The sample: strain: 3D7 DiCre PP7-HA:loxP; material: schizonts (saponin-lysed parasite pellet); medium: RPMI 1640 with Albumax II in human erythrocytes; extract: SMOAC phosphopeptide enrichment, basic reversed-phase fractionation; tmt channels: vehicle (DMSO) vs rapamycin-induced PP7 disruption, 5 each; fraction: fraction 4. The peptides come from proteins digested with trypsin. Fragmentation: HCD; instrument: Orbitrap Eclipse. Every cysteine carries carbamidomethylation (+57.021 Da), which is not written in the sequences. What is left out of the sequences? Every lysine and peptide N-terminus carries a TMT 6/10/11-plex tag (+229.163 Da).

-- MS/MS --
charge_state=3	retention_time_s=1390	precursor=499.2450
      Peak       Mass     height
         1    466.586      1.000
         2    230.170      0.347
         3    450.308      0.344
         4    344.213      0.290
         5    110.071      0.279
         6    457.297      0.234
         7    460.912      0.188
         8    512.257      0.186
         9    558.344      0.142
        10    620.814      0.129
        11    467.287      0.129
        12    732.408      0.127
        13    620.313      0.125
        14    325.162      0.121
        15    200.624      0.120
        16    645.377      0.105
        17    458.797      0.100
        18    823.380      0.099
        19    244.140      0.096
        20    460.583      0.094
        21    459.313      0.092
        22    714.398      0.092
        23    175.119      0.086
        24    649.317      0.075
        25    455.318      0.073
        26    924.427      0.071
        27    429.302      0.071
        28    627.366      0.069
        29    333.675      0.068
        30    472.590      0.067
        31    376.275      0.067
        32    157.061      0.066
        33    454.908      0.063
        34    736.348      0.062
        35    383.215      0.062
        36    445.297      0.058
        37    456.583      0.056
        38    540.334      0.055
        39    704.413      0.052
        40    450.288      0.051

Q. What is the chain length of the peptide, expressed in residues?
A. Number of residues: 10.

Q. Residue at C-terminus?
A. Arginine (R)

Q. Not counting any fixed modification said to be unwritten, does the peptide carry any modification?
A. Yep: phosphorylation on S9.

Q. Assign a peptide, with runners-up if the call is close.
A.
1. NLTSSHERS(+79.97)R	99%

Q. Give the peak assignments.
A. 110.071 = Imm-H, 175.119 = y1, 200.624 = y3-H3PO4++, 230.170 = intact tag, 244.140 = y2-H3PO4, 333.675 = y5-H3PO4++, 344.213 = b1, 429.302 = a2, 457.297 = b2, 466.586 = precursor-H3PO4+++, 540.334 = b3-H2O, 558.344 = b3, 627.366 = b4-H2O, 645.377 = b4, 704.413 = a5, 714.398 = b5-H2O, 732.408 = b5

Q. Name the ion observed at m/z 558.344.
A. The m/z 558.344 peak is b3, meaning the first 3 residues (NLT), charge 1+.

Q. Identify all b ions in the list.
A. b1, b2, b3, b4 and b5.

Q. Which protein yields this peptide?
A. RNA-binding protein, putative (PF3D7_1326300, A0A5K1K940), residues 167 to 176.

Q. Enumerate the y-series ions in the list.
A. y1.